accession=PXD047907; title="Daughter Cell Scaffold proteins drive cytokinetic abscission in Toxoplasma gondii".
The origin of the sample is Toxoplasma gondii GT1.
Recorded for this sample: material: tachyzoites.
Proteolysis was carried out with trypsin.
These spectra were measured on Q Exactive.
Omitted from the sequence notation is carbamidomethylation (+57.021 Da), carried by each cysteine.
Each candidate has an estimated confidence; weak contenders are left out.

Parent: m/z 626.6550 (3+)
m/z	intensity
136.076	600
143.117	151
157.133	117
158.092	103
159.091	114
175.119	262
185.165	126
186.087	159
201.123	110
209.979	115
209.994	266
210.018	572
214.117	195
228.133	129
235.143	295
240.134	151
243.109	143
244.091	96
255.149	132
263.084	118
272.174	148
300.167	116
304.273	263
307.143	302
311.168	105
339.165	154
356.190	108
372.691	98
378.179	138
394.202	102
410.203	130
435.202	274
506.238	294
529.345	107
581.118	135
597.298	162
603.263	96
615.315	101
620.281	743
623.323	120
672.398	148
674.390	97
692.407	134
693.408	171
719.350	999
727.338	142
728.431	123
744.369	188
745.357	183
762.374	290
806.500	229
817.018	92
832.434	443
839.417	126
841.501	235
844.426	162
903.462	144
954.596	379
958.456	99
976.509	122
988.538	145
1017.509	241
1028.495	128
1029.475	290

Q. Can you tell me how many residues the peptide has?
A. It contains 18 residues.

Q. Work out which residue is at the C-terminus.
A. Lysine, written K.

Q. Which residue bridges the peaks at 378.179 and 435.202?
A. Measured gap 57.023 versus residue mass 57.021: a match to glycine (G).

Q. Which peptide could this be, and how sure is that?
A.
1. QNLASTFVNALVNAGACK | 99%

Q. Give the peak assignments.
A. 158.092: internal NA-CO, 186.087: internal NA, 214.117: internal VN, 228.133: internal NL, 243.109: b2+, 307.143: y2+, 339.165: b3-NH3+, 356.190: b3+, 378.179: y3+, 410.203: b4-NH3+, 435.202: y4+, 506.238: y5+, 597.298: b6-H2O+, 603.263: y6-NH3+, 615.315: b6+, 620.281: y6+, 719.350: y7+, 744.369: b7-H2O+, 745.357: b7-NH3+, 762.374: b7+, 832.434: y8+, 844.426: b8-NH3+, 903.462: y9+, 958.456: b9-NH3+, 1017.509: y10+

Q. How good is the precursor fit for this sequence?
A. The deviation from the calculated m/z of 626.6561 is -1.8 ppm.